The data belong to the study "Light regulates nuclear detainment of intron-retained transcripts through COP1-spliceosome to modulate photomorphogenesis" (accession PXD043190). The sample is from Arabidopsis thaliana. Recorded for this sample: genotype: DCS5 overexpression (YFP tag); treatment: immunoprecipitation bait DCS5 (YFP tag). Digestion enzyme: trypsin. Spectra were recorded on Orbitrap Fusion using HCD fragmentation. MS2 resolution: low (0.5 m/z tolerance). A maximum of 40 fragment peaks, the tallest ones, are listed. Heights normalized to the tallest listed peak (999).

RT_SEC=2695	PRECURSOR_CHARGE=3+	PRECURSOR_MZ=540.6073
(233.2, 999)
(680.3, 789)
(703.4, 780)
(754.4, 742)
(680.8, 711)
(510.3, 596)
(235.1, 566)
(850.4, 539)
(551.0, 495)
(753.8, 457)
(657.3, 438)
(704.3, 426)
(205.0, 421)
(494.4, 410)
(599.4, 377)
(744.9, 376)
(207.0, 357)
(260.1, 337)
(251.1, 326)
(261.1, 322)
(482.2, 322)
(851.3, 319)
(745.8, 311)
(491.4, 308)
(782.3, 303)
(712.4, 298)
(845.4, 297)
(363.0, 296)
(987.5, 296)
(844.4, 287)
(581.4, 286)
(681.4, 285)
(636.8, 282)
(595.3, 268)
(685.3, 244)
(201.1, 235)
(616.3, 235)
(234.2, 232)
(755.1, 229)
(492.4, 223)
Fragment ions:
  233.2 a2
  703.4 y6
  680.8 y12^2+
  850.4 y7
  551.0 y9^2+
  753.8 y13^2+
  704.3 y6 iso1
  494.4 y8^2+
  851.3 y7 iso1
  491.4 y4
  363.0 y3
  987.5 y8
  636.8 y11^2+
  685.3 y6-H2O
Peptide matches: {"IFSGDIHFPDKTDK": 0.99}
Modifications: none
Chemical formula: C74H110N18O23
Precursor error: +0.6 ppm
Intensity explained: 41%
Cleavages seen: 9 of 13
Protein's organism: Arabidopsis thaliana
Measured neutral mass: 1618.800 Da
Order taken from the database: G4-D5, P9-D10, T12-K14